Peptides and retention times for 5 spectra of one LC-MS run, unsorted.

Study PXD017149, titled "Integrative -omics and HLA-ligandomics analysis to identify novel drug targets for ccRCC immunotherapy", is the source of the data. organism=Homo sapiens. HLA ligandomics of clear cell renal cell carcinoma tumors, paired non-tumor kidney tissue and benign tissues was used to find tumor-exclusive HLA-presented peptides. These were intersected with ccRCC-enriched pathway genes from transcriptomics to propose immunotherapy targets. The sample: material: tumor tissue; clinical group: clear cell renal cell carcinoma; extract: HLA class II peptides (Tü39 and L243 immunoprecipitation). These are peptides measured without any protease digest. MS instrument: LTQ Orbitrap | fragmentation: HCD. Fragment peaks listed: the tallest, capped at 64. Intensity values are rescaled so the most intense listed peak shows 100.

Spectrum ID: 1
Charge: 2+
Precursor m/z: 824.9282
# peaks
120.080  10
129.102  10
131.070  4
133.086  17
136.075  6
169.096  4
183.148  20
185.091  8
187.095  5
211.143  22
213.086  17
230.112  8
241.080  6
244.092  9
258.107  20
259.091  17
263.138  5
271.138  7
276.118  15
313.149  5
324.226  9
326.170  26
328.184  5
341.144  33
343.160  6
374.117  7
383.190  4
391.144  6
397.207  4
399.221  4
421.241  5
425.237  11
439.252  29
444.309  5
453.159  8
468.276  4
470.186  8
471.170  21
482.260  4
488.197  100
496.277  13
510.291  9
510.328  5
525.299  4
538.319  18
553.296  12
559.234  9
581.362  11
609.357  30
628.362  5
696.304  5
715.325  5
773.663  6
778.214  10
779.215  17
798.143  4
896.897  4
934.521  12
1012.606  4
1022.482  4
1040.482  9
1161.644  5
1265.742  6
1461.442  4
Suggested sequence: PIIDVAPLDVGAPDQE
Probability: 99%
Identified fragments:
  276.12 y2+
  391.14 y3+
  488.20 y4+
  559.23 y5+
  715.33 y7+
  1040.48 y10+
  211.14 b2+
  324.23 b3+
  439.25 b4+
  538.32 b5+
  609.36 b6+
  934.52 b9+
  1161.64 b12+
  258.11 y2-H2O+
  259.09 y2-NH3+
  374.12 y3-NH3+
  470.19 y4-H2O+
  471.17 y4-NH3+
  1022.48 y10-H2O+
  421.24 b4-H2O+
  183.15 a2+
  510.33 a5+
  581.36 a6+
  169.10 int(AP)
  185.09 int(PD-CO)
  213.09 int(PD)
  244.09 int(DQ)
  326.17 int(PLD)
  328.18 int(IDV)
  341.14 int(PDQ)
  343.16 int(DVGA)
  383.19 int(DVAP)
  397.21 int(APLD)
  399.22 int(IDVA)
  425.24 int(PLDV)
  482.26 int(PLDVG)
  553.30 int(PLDVGA)
Elution time: 86.9 minutes

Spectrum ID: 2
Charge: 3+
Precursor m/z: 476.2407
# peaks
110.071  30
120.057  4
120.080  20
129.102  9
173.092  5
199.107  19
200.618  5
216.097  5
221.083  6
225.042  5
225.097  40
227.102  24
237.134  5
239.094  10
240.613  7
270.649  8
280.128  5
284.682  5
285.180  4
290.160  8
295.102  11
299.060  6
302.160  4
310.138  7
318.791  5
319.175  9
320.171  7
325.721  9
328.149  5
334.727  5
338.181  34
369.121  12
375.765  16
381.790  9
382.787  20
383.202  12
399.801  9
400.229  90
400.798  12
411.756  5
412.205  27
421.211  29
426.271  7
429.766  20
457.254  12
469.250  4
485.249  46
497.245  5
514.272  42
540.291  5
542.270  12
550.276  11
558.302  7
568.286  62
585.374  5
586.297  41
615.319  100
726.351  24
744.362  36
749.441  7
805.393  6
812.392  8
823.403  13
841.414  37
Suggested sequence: HSIFTPETNPRAG
Probability: 99%
Identified fragments:
  400.23 y4+
  200.62 y4++
  514.27 y5+
  615.32 y6+
  744.36 y7+
  841.41 y8+
  421.21 y8++
  225.10 b2+
  338.18 b3+
  485.25 b4+
  586.30 b5+
  812.39 b7+
  383.20 y4-NH3+
  497.25 y5-NH3+
  726.35 y7-H2O+
  823.40 y8-H2O+
  412.21 y8-H2O++
  320.17 b3-H2O+
  568.29 b5-H2O+
  457.25 a4+
  558.30 a5+
  199.11 int(TP)
  216.10 int(TN)
  227.10 int(PE)
  310.14 int(TPE-H2O)
  328.15 int(TPE)
  469.25 int(TNPR)
  110.07 Imm-H
  120.08 Imm-F
Elution time: 41.3 minutes

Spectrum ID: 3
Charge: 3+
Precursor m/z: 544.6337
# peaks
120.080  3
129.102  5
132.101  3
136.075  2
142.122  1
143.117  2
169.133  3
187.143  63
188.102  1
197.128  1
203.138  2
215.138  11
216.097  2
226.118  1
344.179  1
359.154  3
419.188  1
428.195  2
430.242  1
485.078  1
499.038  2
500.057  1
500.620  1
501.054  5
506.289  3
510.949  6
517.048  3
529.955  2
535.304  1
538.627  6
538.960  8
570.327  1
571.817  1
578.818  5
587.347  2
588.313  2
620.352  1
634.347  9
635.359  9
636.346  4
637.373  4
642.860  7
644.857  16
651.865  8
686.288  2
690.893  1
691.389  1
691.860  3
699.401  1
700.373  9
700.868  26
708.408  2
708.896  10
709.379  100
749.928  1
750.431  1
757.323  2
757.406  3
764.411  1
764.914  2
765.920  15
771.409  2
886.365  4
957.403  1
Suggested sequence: TIELRTFQRKPQD
Probability: 99%
Identified fragments:
  359.15 y3+
  771.41 y6+
  588.31 y9++
  644.86 y10++
  430.24 y10+++
  709.38 y11++
  765.92 y12++
  510.95 y12+++
  215.14 b2+
  344.18 b3+
  637.37 b10++
  749.93 b12++
  636.35 y10-NH3++
  700.37 y11-H2O++
  700.87 y11-NH3++
  757.41 y12-NH3++
  197.13 b2-H2O+
  187.14 a2+
  538.63 precursor-H2O+++
  538.96 precursor-NH3+++
  226.12 int(PQ)
  120.08 Imm-F
  750.43 b12++ M+1
Elution time: 40.5 minutes

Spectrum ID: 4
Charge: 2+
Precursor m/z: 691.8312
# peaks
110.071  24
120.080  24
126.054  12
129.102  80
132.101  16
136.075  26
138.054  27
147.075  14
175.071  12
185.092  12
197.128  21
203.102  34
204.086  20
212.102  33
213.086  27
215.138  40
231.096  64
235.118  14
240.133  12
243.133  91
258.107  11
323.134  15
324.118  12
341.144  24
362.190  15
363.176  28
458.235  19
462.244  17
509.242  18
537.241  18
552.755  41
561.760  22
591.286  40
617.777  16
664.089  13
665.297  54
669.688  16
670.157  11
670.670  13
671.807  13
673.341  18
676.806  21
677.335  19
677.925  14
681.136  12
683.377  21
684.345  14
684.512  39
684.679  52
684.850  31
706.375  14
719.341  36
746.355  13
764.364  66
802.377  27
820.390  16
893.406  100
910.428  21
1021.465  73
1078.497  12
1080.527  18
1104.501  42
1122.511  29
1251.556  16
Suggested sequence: SSQPHQVEQTEL
Probability: 99%
Identified fragments:
  132.10 y1+
  362.19 y3+
  1080.53 y9+
  175.07 b2+
  537.24 b5+
  665.30 b6+
  764.36 b7+
  893.41 b8+
  1021.47 b9+
  1122.51 b10+
  561.76 b10++
  1251.56 b11+
  243.13 y2-H2O+
  746.36 b7-H2O+
  1104.50 b10-H2O+
  552.76 b10-H2O++
  147.08 a2+
  509.24 a5+
  363.18 int(QPH)
  462.24 int(PHQV)
  591.29 int(PHQVE)
  719.34 int(PHQVEQ)
  110.07 Imm-H
Elution time: 36.9 minutes

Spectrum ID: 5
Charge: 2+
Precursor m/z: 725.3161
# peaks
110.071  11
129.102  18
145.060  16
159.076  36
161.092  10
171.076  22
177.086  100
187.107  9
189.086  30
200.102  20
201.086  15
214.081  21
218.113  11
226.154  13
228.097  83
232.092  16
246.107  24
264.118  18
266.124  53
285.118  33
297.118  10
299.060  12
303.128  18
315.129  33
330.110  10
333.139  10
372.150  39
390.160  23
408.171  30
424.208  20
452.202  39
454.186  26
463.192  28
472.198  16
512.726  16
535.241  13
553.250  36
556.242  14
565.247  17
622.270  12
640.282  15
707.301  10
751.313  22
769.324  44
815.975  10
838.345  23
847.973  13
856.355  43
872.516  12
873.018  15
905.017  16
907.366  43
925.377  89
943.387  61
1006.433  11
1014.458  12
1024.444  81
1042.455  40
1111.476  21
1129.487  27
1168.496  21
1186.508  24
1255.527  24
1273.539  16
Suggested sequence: AGHWTSESSVSGSTG
Probability: 99%
Identified fragments:
  177.09 y2+
  264.12 y3+
  408.17 y5+
  266.12 b3+
  452.20 b4+
  553.25 b5+
  640.28 b6+
  769.32 b7+
  856.36 b8+
  943.39 b9+
  472.20 b9++
  1042.46 b10+
  1129.49 b11+
  565.25 b11++
  1186.51 b12+
  1273.54 b13+
  159.08 y2-H2O+
  246.11 y3-H2O+
  303.13 y4-H2O+
  390.16 y5-H2O+
  535.24 b5-H2O+
  622.27 b6-H2O+
  751.31 b7-H2O+
  838.35 b8-H2O+
  925.38 b9-H2O+
  463.19 b9-H2O++
  1024.44 b10-H2O+
  512.73 b10-H2O++
  1111.48 b11-H2O+
  556.24 b11-H2O++
  1168.50 b12-H2O+
  1255.53 b13-H2O+
  424.21 a4+
  1014.46 a10+
  145.06 int(SG)
  161.09 int(TS-CO)
  171.08 int(TS-H2O)
  187.11 int(SV)
  189.09 int(TS)
  214.08 int(SGS-H2O)
  232.09 int(SGS)
  333.14 int(SGST)
  110.07 Imm-H
Elution time: 34.6 minutes